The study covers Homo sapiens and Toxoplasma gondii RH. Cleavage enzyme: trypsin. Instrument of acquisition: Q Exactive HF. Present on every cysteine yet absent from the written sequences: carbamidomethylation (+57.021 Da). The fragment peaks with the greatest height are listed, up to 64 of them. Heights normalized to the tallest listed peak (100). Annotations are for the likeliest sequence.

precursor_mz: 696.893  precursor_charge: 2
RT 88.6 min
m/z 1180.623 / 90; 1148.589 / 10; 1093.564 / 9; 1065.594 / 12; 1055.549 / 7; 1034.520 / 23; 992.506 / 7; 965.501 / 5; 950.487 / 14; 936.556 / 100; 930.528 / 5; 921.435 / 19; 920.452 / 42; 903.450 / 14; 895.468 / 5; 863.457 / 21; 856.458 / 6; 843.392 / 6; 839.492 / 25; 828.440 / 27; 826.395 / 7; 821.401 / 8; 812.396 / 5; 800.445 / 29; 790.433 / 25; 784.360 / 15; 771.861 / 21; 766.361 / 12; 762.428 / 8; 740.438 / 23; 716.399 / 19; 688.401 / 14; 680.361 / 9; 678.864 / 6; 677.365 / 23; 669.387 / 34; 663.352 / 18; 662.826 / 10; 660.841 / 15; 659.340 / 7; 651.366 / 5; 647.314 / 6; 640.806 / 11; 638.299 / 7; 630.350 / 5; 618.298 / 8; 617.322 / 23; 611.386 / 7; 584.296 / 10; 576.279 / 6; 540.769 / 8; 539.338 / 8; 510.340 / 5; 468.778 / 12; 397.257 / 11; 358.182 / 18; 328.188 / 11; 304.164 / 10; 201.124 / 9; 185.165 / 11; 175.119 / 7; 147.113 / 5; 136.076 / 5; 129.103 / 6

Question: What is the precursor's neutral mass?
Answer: 1391.771 Da, from (m/z − 1.00728) × 2.

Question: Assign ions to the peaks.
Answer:
y1-H2O 129.103
y1 147.113
a2 185.165
b3 328.188
y3 397.257
y8(2+) 468.778
y4 510.340
y5 611.386
PVETLH internal 677.365
y6 740.438
y7 839.492
y8 936.556
y9 1065.594
y10 1180.623

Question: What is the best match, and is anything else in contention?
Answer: {"LVDEPVETLHLK": "99%"}